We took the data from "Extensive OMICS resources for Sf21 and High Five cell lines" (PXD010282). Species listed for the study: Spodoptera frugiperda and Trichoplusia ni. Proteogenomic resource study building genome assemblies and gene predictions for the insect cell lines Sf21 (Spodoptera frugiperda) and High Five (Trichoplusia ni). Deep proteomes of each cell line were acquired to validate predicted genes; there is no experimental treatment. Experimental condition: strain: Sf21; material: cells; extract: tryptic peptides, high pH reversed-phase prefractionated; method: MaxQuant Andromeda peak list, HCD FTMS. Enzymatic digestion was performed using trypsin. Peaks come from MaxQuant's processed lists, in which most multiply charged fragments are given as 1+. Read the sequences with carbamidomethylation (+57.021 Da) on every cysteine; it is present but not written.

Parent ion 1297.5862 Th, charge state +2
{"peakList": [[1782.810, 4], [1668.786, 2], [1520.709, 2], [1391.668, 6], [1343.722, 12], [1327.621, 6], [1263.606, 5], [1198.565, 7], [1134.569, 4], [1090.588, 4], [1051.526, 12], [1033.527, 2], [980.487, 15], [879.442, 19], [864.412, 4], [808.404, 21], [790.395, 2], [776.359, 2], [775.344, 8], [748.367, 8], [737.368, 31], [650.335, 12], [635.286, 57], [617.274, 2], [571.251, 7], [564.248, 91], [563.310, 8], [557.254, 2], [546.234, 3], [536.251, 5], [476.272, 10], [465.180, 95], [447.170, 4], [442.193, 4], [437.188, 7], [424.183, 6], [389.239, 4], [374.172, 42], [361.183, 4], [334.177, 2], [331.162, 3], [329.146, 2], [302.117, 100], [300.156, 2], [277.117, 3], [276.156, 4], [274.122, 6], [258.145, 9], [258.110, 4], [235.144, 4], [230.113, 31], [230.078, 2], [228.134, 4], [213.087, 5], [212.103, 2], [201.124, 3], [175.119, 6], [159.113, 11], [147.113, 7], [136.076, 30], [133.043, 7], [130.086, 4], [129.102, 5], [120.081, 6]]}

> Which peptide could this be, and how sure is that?
* (+27.99)-LCYVALDFEQEM(+15.99)ATAASSSSLEK [90%]

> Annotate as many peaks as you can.
immonium F: 120.081
y1-H2O: 129.102
y1-NH3: 130.086
immonium C(cam): 133.043
immonium Y: 136.076
y1: 147.113
int. SL: 201.124
int. AAS-H2O: 212.103
int. AAS: 230.113
int. EQ: 258.110
y2-H2O: 258.145
a2: 274.122
y2: 276.156
int. FE: 277.117
int. ALD: 300.156
b2: 302.117
int. TAAS: 331.162
int. YVA: 334.177
y3: 389.239
a3: 437.188
b3-H2O: 447.170
b3: 465.180
y4: 476.272
a4: 536.251
b4-H2O: 546.234
b4: 564.248
b5-H2O: 617.274
b5: 635.286
y6: 650.335
y7: 737.368
b6: 748.367
y8-H2O: 790.395
y8: 808.404
y9: 879.442
y10: 980.487
y11: 1051.526
y12-CH4SO: 1134.569
y12: 1198.565
y13-CH4SO: 1263.606
y14-CH4SO: 1391.668
y15-CH4SO: 1520.709
y17-CH4SO: 1782.810

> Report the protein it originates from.
Actin-5C (LOC118264039, A0A9R0EGB1, Spodoptera frugiperda), residues 217 to 239 (not unique: other genes encoding it, 4).

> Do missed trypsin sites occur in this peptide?
No site was missed.

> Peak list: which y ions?
y1, y2, y3, y4, y6, y7, y8, y9, y10, y11 and y12.